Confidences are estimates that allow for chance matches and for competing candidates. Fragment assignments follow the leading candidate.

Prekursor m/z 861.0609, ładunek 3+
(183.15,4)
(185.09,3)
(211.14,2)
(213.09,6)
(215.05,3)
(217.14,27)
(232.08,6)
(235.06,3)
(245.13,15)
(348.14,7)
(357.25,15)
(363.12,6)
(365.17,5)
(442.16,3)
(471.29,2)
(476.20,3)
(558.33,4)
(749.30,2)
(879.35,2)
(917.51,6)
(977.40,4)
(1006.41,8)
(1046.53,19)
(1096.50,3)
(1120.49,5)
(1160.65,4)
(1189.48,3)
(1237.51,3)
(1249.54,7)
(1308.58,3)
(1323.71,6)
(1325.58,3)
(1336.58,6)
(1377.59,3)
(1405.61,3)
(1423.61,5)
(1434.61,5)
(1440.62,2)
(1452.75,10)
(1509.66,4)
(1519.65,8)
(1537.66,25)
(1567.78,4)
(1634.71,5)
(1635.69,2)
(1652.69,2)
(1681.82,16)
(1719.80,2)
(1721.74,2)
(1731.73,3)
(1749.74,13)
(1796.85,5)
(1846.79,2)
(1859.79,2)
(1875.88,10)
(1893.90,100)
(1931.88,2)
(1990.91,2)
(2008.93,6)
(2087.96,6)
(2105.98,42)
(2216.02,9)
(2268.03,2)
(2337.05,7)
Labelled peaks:
357.25 y(3) +PLK
471.29 y(4) +N
558.33 y(5) +S
917.51 y(8) +PYV
1160.65 y(10) +SR
1323.71 y(11) +Y
1452.75 y(12) +E
1567.78 y(13) +D
1681.82 y(14) +N
1796.85 y(15) +D
1893.90 y(16) +P
2008.93 y(17) +D
2105.98 y(18) +P
2337.05 y(20) +CQ
245.13 b(2) +IM
348.14 b(3) +C
476.20 b(4) +Q
1875.88 y(16)-H2O
1990.91 y(17)-H2O
2087.96 y(18)-H2O
2216.02 y(19)-H2O
217.14 a(2)
183.15 int PL-CO
185.09 int PD-CO
211.14 int PL
213.09 int PD
232.08 int CQ
235.06 int MC
363.12 int MCQ
442.16 int DPDN
Hits: {"IMCQPDPDNDEYSRPYVSNPLK": "99%"}
PTMs: none
Precursor error: -0.6 ppm
Cleavages seen: 15 of 21
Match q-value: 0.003
From protein: Urea amidolyase (DUR1,2, P32528)
Residues: 236-257
Organism: Saccharomyces cerevisiae
Precursor neutral mass: 2580.161 Da
Order not fixed by the main ion series: I1-M2, S13-R14, P15-V17, P20-K22

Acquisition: Source species: Saccharomyces cerevisiae. Recorded for this sample: material: affinity pull-down eluate. The enzyme used for digestion was trypsin. The mass spectrometer used for acquisition was Orbitrap Fusion Lumos. Fragment m/z values are singly charged equivalents where a charge could be assigned, and as recorded otherwise.